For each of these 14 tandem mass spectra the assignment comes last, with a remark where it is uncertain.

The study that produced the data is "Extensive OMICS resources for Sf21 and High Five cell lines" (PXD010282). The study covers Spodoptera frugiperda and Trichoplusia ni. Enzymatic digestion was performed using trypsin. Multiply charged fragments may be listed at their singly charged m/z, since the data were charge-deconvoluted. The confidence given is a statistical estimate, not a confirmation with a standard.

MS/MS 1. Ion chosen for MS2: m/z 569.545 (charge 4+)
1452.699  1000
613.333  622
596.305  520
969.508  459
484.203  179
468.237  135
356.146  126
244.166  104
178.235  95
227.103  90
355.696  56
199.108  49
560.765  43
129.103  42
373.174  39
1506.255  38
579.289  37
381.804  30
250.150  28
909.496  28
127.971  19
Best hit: KIQENPLPEEQPAENADKPK (90%)
Calculated monoisotopic mass: 2274.1492 Da; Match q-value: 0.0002
Ions assigned: y2 (244.166), y9 (969.508), y13 (1452.699), b4++ (250.150), b5 (613.333), b6++ (355.696), y1-H2O (129.103), b5-NH3 (596.305), internal-PE-CO (199.108), internal-PE (227.103), internal-PEE (356.146), internal-PEEQ (484.203)

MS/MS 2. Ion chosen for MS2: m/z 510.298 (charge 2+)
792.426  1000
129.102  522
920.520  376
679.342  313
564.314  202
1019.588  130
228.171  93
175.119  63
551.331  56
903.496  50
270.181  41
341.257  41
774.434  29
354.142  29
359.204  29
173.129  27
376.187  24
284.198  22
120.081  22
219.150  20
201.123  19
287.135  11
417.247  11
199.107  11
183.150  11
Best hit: VKLDFIER (99%)
Calculated monoisotopic mass: 1018.5811 Da; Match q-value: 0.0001
Ions assigned: y1 (175.119), y3 (417.247), y4 (564.314), y5 (679.342), y6 (792.426), y7 (920.520), b2 (228.171), b3 (341.257), y2-NH3 (287.135), y7-NH3 (903.496), prec (1019.588), internal-LDF (376.187), immonium F (120.081)

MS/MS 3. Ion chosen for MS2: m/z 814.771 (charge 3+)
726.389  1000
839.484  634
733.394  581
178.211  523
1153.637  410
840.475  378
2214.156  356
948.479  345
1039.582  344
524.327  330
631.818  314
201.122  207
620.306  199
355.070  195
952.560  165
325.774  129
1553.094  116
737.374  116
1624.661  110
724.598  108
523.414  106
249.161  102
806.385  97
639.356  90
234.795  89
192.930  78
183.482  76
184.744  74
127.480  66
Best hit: EVPPDNPVITNLNSLLSDIHVR (90%)
Calculated monoisotopic mass: 2441.2914 Da; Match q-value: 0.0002
Ions assigned: y4 (524.327), y5 (639.356), y6 (726.389), y7 (839.484), y8 (952.560), y9 (1039.582), y10 (1153.637), y20 (2214.156), a2 (201.122), internal-PPDNPV (620.306)

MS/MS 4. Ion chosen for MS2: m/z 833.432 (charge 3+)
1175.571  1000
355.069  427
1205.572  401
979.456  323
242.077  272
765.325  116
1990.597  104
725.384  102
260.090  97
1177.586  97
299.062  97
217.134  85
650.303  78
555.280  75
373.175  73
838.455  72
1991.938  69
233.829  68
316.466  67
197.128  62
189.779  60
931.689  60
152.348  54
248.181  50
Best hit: DSGLPEGSLAVAILPVTLDTEMNR (90%)
Calculated monoisotopic mass: 2497.2734 Da; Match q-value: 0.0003
Ions assigned: y5 (650.303), y6 (765.325), y8 (979.456), y10 (1175.571), b3 (260.090), b4 (373.175), b3-H2O (242.077), internal-PV (197.128), internal-PEGSLA (555.280)

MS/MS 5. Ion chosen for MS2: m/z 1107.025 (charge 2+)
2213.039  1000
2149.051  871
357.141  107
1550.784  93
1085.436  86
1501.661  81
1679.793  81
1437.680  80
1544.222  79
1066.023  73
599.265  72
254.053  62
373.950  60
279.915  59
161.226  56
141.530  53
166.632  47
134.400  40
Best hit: SPDGLEISYIREFGPEEM[Oxidation]K (60%)
Ions assigned: b4 (357.141), b6 (599.265), y13-CH4SO (1550.784), prec (2213.039)

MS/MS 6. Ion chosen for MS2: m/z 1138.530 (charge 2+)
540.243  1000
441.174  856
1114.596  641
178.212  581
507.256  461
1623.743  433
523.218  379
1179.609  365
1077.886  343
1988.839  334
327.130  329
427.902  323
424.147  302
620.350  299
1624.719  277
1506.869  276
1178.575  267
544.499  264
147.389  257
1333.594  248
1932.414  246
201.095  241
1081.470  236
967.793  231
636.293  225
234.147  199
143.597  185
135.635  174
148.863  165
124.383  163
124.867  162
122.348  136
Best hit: NPDNVIGEGSDPTNM[Oxidation]VISWSK (90%)
Calculated monoisotopic mass: 2275.0427 Da; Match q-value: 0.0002
Ions assigned: y2 (234.147), y4 (507.256), y5 (620.350), y10 (1178.575), y15 (1623.743), b3 (327.130), b4 (441.174), b5 (540.243), y10-CH4SO (1114.596), b4-NH3 (424.147), b5-NH3 (523.218), b6-NH3 (636.293)

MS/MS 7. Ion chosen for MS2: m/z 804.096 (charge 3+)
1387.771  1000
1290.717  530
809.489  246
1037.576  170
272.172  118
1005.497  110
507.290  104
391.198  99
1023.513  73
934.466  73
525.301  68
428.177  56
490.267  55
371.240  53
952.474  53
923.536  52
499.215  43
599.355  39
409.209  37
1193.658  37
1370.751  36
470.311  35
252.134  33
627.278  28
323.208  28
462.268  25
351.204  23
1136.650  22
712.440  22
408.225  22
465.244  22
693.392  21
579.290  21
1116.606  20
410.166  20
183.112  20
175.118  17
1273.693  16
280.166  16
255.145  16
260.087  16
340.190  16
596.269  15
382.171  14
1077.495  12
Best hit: QPVTVPASGDAPPGVNNPLEVVPR (99%)
Calculated monoisotopic mass: 2409.2652 Da; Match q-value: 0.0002
Ions assigned: y1 (175.118), y2 (272.172), y3 (371.240), y4 (470.311), y5 (599.355), y6 (712.440), y7 (809.489), y8 (923.536), y8++ (462.268), y9 (1037.576), y10 (1136.650), y11 (1193.658), y12 (1290.717), y13 (1387.771), b5 (525.301), b7 (693.392), b10 (952.474), b11 (1023.513), y2-NH3 (255.145), y12-NH3 (1273.693), y13-NH3 (1370.751), b4-H2O (408.225), b4-NH3 (409.209), b5-H2O (507.290), b10-H2O (934.466), b11-H2O (1005.497), internal-PPG (252.134), internal-SGD (260.087), internal-PLE (340.190), internal-PPGV (351.204), internal-PASGD (428.177), internal-PPGVN (465.244), internal-PASGDA (499.215), internal-PPGVNN (579.290)

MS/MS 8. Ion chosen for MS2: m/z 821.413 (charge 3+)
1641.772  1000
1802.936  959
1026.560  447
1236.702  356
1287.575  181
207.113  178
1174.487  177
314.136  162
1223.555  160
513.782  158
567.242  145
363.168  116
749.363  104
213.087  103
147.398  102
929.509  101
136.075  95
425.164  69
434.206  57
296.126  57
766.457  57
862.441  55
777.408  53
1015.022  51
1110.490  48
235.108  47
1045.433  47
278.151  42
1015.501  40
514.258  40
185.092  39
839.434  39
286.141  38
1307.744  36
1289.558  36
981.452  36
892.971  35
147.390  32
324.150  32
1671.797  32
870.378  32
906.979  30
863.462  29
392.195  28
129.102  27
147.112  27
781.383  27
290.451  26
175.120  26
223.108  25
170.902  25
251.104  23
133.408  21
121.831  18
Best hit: SFQAPEPPDDAAPLPPSDDVLRK (90%)
Calculated monoisotopic mass: 2461.2125 Da; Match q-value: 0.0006
Ions assigned: y1 (147.112), y8 (929.509), y9 (1026.560), y9++ (513.782), y11 (1236.702), y12 (1307.744), y17 (1802.936), y19++ (1015.022), b2 (235.108), b3 (363.168), b4 (434.206), y1-H2O (129.102), y17-H2O++ (892.971), a2 (207.113), internal-PS (185.092), internal-PD (213.087), internal-PPDDAA (567.242)

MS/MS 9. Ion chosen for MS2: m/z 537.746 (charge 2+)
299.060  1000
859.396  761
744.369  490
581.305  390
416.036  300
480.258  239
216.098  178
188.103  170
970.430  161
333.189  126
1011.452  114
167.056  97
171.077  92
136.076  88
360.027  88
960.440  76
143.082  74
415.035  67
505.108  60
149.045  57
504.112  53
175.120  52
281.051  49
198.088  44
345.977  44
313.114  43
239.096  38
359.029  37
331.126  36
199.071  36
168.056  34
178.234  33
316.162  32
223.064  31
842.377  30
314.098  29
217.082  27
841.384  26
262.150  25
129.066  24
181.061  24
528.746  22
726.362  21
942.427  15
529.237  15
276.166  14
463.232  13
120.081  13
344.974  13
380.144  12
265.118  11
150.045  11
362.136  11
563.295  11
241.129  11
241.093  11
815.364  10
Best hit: NTDYTFGTR (99%)
Calculated monoisotopic mass: 1073.4778 Da; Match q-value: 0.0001
Ions assigned: y1 (175.120), y2 (276.166), y3 (333.189), y4 (480.258), y5 (581.305), y6 (744.369), y7 (859.396), y8 (960.440), b2 (216.098), b3 (331.126), y3-NH3 (316.162), y4-NH3 (463.232), y5-H2O (563.295), y6-H2O (726.362), y7-H2O (841.384), y7-NH3 (842.377), y8-H2O (942.427), b2-H2O (198.088), b2-NH3 (199.071), b3-H2O (313.114), b3-NH3 (314.098), a2 (188.103), prec-H2O++ (528.746), prec-NH3++ (529.237), internal-TD (217.082), internal-YT (265.118), internal-TDY-H2O (362.136), internal-TDY (380.144), immonium F (120.081), immonium Y (136.076)

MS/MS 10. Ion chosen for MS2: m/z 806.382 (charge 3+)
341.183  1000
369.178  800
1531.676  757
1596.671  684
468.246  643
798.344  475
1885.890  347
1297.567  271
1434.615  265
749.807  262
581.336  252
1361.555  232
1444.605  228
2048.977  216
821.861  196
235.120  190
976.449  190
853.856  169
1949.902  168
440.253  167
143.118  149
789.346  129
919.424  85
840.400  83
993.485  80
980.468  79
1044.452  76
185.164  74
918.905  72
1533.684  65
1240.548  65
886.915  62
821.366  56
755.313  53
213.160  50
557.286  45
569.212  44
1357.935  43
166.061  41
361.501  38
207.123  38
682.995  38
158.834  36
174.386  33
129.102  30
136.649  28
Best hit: [Gln->pyro-Glu]-QSGIVLLQPHGMEGM[Oxidation]GPEHSSAR (90%)
Calculated monoisotopic mass: 2416.1264 Da; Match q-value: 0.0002
Ions assigned: y5 (557.286), y8 (840.400), y10 (1044.452), y13 (1361.555), y14++ (749.807), y15++ (798.344), y17++ (918.905), y18 (1949.902), y19 (2048.977), b4 (369.178), b5 (468.246), b6 (581.336), y12-CH4SO (1240.548), y13-CH4SO (1297.567), y14-CH4SO (1434.615), y15-CH4SO (1531.676), y15-H2O++ (789.346), y16-NH3++ (853.856), y17-CH4SO++ (886.915), a4 (341.183), a5 (440.253)

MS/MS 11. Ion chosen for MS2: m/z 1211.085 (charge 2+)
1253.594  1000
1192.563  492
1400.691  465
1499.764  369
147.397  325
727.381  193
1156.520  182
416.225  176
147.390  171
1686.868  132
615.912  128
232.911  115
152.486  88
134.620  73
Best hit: TGSASFANSVVFPGGVSEPVDGSPR (60%)
Ions assigned: y4 (416.225), y7 (727.381), y14 (1400.691), y15 (1499.764)

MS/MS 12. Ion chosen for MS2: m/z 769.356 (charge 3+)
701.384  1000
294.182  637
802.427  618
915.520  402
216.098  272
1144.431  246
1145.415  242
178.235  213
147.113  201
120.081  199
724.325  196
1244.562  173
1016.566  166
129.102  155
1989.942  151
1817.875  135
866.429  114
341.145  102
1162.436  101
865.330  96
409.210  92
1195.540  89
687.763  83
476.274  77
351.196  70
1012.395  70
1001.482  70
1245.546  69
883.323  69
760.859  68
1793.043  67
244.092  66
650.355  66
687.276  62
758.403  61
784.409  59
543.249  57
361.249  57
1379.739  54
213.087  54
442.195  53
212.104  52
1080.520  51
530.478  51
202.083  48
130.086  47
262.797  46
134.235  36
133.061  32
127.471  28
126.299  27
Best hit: QSGNDHSSSFDQTLTPQDTLK (90%)
Calculated monoisotopic mass: 2305.0458 Da; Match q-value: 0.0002
Ions assigned: y1 (147.113), y3 (361.249), y4 (476.274), y6 (701.384), y6++ (351.196), y7 (802.427), y8 (915.520), y9 (1016.566), b2 (216.098), b11 (1162.436), y1-H2O (129.102), y1-NH3 (130.086), y7-H2O (784.409), b9-NH3 (883.323), b11-H2O (1144.431), b11-NH3 (1145.415), b13-H2O++ (687.276), b13-NH3++ (687.763), internal-DQ (244.092), internal-PQD (341.145), internal-TPQD (442.195), immonium F (120.081)

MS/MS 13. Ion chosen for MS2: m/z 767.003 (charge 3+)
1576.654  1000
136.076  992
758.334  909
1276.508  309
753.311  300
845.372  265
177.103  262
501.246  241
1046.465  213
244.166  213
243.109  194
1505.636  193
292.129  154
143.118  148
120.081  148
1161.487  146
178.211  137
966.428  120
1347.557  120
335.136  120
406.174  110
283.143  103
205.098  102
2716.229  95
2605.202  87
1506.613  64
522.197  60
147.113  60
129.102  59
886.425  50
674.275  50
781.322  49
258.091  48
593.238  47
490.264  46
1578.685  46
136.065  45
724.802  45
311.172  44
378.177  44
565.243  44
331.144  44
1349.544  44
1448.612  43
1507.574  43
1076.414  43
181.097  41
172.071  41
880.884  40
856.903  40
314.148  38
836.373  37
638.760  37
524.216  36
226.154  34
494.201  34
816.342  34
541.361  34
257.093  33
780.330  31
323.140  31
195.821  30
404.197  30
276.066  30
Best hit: GFYGNAIAGTADDC[Carbamidomethyl]KPC[Carbamidomethyl]PC[Carbamidomethyl]PK (99%)
Calculated monoisotopic mass: 2297.9868 Da; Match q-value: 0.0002
Ions assigned: y1 (147.113), y2 (244.166), y3 (404.197), y4 (501.246), y5++ (331.144), y6 (758.334), y7 (886.425), y8 (1046.465), y9 (1161.487), y10 (1276.508), y10++ (638.760), y11 (1347.557), y11++ (674.275), y12 (1448.612), y12++ (724.802), y13 (1505.636), y13++ (753.311), y14 (1576.654), y15++ (845.372), y16++ (880.884), y18++ (966.428), b2 (205.098), y1-H2O (129.102), y2-H2O (226.154), y14-NH3++ (780.330), y15-H2O++ (836.373), b5-NH3 (522.197), b6-NH3 (593.238), a2 (177.103), internal-GN (172.071), internal-GNA (243.109), internal-PC[Carbamidomethyl] (258.091), internal-DC[Carbamidomethyl] (276.066), internal-YGN (335.136), internal-YGNA (406.174), immonium F (120.081), immonium Y (136.076)

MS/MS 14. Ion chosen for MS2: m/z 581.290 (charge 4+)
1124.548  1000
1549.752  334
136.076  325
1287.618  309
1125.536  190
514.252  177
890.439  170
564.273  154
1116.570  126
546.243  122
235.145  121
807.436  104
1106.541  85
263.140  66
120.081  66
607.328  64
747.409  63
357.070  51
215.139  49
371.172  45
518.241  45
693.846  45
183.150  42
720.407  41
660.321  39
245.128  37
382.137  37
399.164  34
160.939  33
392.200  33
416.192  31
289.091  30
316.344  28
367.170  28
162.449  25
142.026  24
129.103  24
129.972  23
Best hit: NGPFFPLYVYPHSDYQHLK (90%)
Calculated monoisotopic mass: 2321.1269 Da; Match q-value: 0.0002
Ions assigned: y7 (890.439), y8++ (514.252), y9 (1124.548), y10 (1287.618), y11++ (693.846), y12 (1549.752), b4 (416.192), b6 (660.321), y1-H2O (129.103), y9-H2O (1106.541), b4-NH3 (399.164), b5-NH3 (546.243), internal-YV-CO (235.145), internal-PF (245.128), internal-YV (263.140), internal-PFF (392.200), immonium F (120.081), immonium Y (136.076)